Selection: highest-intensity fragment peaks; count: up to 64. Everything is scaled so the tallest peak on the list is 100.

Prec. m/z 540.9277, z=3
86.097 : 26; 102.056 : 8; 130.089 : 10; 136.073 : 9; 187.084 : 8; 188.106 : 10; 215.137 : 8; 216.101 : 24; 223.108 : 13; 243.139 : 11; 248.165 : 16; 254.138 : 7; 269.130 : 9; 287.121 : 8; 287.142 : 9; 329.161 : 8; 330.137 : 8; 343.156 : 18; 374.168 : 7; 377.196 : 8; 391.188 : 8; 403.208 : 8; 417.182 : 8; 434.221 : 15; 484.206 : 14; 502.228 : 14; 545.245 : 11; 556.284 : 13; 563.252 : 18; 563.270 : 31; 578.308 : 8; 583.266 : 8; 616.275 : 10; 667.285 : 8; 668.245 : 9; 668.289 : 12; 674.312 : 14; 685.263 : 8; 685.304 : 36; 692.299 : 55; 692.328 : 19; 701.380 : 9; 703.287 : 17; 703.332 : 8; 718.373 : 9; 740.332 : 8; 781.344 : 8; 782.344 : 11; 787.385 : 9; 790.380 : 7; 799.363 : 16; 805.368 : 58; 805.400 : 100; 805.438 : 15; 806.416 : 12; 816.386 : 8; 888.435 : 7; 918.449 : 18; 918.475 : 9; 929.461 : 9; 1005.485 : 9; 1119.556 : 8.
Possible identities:
  NTASQNSILEEGETK, firm, 99%
Molecular formula: C65H109N19O29
Precursor error: -1.6 ppm
Backbone bonds with an ion: 11 of 14
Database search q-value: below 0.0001
Species: Homo sapiens
Residues the ladder does not order: N1-T2, A3-S4, T14-K15
Matched peaks:
mz,ion
86.10,L/I immonium
102.06,E immonium
130.09,y1-NH3
188.11,a2
216.10,b2
248.17,y2
374.17,b4
377.20,y3
403.21,y7 2+
434.22,y4
484.21,b5-H2O
502.23,b5
563.27,y5
616.28,b6
674.31,y6-H2O
692.30,y6
703.29,b7
703.33,y13 2+
787.39,y7-H2O
799.36,b8-NH3
805.40,y7
816.39,b8
918.48,y8
929.46,b9
1119.56,y10

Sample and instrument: Material from Homo sapiens was analysed. Sample conditions: material: induced pluripotent stem cells; strain: 32R1-P32. Proteolytic enzyme: trypsin. The instrument used was TripleTOF 5600.